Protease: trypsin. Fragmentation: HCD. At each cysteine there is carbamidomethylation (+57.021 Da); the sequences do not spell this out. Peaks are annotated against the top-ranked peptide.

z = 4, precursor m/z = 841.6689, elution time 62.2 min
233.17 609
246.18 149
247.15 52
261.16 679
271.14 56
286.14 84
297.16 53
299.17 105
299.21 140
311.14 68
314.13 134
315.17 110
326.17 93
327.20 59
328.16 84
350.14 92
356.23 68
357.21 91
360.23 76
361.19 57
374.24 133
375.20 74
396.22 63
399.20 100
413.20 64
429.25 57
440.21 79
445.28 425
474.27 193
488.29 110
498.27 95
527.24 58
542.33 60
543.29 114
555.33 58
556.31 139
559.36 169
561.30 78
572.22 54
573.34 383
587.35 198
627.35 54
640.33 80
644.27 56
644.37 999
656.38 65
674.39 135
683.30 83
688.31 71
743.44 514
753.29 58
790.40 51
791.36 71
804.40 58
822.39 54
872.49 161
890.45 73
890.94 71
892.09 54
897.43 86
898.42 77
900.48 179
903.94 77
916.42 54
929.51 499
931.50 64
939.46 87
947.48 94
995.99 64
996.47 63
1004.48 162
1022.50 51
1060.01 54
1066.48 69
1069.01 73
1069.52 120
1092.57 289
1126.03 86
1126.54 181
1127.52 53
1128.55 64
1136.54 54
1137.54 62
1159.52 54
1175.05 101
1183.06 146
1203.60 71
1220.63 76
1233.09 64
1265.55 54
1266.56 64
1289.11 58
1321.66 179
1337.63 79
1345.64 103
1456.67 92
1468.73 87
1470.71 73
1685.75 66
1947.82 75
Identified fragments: {"a2": 233.17, "y2": 246.18, "internal FV": 247.15, "b2": 261.16, "internal AQA": 271.14, "internal GEV": 286.14, "internal VAQ": 299.17, "internal SPE": 314.13, "internal GGIS": 315.17, "internal PEV": 326.17, "internal VGGI": 327.20, "internal VNN": 328.16, "internal YGE": 350.14, "y3-H2O": 356.23, "y3-NH3": 357.21, "b3": 360.23, "internal FVGG": 361.19, "y3": 374.24, "internal AQAQ": 399.20, "internal SPEV": 413.20, "internal PEVN": 440.21, "y4": 445.28, "b5": 474.27, "y5-NH3": 556.31, "a6": 559.36, "y5": 573.34, "b6": 587.35, "y6-NH3": 627.35, "y6": 644.37, "b7-H2O": 656.38, "b7": 674.39, "internal PEVNNE": 683.30, "y7": 743.44, "y8": 872.49, "y24³⁺": 897.43, "b9": 900.48, "y9": 929.51, "b18-H2O²⁺": 939.46, "y18-NH3²⁺": 995.99, "y18²⁺": 1004.48, "y19-H2O²⁺": 1060.01, "y19²⁺": 1069.01, "y19²⁺+i": 1069.52, "y10": 1092.57, "y20²⁺": 1126.03, "y20²⁺+i": 1126.54, "b21²⁺": 1136.54, "y21²⁺": 1183.06, "y11-NH3": 1203.60, "y11": 1220.63, "y12": 1321.66, "y24²⁺": 1345.64, "y13": 1468.73}
Candidate sequences:
1) IFVGGISPEVNNEDLSSHFTQYGEVAQAQVK - 99%
Modified residues: none
Molecular formula: C149H227N39O50
Bond coverage: 22 of 30
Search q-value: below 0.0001
Stretches of unproven order: I1-F2, P8-E9, D14-H18, V30-K31